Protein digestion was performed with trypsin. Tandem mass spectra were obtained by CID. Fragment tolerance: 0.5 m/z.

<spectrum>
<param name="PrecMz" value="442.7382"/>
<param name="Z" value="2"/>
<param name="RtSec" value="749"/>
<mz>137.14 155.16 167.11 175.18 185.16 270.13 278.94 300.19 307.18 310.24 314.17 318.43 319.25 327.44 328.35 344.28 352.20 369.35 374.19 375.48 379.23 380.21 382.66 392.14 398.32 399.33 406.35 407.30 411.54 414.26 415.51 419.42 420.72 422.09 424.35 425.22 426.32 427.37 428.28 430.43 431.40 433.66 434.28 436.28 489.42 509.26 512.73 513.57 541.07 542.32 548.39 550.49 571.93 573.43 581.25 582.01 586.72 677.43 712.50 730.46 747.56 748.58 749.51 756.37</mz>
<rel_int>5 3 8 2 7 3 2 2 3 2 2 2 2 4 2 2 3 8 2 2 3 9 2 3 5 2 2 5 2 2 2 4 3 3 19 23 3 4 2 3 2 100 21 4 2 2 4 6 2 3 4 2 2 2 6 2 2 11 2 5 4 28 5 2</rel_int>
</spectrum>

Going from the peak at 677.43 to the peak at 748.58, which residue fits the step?
Taking the difference yields 71.15, in agreement with alanine (A), residue mass 71.04.

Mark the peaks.
433.66 p-H2O++, 748.58 y6, 677.43 y5, 749.51 y6 iso1, 419.42 y3, 548.39 y4, 155.16 y1, 318.43 y2, 712.50 b6-H2O

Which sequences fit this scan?
K[+8.0142]AEETYK[+8.0142]
Match probability: 99%

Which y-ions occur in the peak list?
y1, y2, y3, y4, y5 and y6.

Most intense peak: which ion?
At m/z 433.66: p-H2O++, corresponding to the whole peptide after loss of water.

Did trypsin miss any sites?
Zero missed sites.